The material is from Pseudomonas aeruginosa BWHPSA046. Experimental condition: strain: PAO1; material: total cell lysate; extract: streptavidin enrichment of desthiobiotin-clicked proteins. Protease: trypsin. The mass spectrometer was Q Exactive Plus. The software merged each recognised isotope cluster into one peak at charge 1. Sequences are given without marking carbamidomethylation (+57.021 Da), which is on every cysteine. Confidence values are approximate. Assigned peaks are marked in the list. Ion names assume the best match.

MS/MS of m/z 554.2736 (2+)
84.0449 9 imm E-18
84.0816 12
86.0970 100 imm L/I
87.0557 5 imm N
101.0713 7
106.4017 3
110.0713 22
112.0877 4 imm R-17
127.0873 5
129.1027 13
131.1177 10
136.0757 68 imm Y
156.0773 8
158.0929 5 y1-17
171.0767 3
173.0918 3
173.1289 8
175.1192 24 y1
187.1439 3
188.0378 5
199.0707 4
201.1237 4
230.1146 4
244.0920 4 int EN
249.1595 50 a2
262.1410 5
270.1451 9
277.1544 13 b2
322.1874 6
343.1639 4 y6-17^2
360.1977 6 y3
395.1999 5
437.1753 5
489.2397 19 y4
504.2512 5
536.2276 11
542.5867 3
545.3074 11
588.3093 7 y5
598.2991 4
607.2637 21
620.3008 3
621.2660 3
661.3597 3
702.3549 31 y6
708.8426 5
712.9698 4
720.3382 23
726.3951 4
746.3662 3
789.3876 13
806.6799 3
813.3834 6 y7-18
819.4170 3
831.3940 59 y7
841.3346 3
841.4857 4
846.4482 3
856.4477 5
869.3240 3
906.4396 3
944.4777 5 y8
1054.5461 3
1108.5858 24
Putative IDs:
* YLENVEANR - confident, 99%
Modified residues: none; Molecular formula: C47H74N14O17; Calculated monoisotopic mass: 1106.5356 Da; Explained intensity: 57%; Cleavages seen: 7 of 8; Organism: Pseudomonas aeruginosa; Precursor neutral mass: 1106.533 Da